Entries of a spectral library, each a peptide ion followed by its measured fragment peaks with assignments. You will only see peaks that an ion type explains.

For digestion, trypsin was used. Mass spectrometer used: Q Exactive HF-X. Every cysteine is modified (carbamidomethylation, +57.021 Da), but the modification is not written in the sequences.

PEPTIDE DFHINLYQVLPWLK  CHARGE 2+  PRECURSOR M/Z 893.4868
101.071=98 [Q immonium]
110.071=661 [H immonium]
120.081=432 [F immonium]
129.102=382 [y1-H2O]
130.086=89 [y1-NH3]
136.075=239 [Y immonium]
147.112=204 [y1]
159.091=46 [W immonium]
183.149=73 [int(LP-CO)]
211.144=49 [int(LP)]
213.159=39 [int(VL)]
223.155=101 [int(HI-CO)]
228.134=55 [int(IN)]
235.107=45 [a2]
242.186=56 [y2-H2O]
251.149=96 [int(HI)]
256.144=181 [int(PW-CO)]
260.196=227 [y2]
284.139=388 [int(PW)]
285.135=58 [int(FH)]
292.128=47 [int(YQ)]
341.216=42 [int(INL)]
382.150=235 [b3-H2O]
391.197=65 [int(NLY)]
397.222=201 [int(LPW)]
400.160=1000 [b3]
405.213=37 [int(LYQ)]
446.275=92 [y3]
485.249=39 [a4]
504.282=55 [int(INLY)]
513.245=209 [b4]
516.250=55 [b8²⁺]
519.257=50 [int(NLYQ)]
543.328=942 [y4]
565.784=46 [b9²⁺]
627.286=179 [b5]
656.414=150 [y5]
712.379=56 [a6]
740.372=230 [b6]
755.483=51 [y6]
762.438=50 [y12²⁺]
883.543=43 [y7]
903.435=145 [b7]
1031.492=192 [b8]
1046.603=107 [y8]
1113.541=33 [b9-NH3]
1130.561=208 [b9]
1159.681=43 [y9]
1243.643=154 [b10]
1273.730=196 [y10]
1386.812=98 [y11]
Match probability: 99%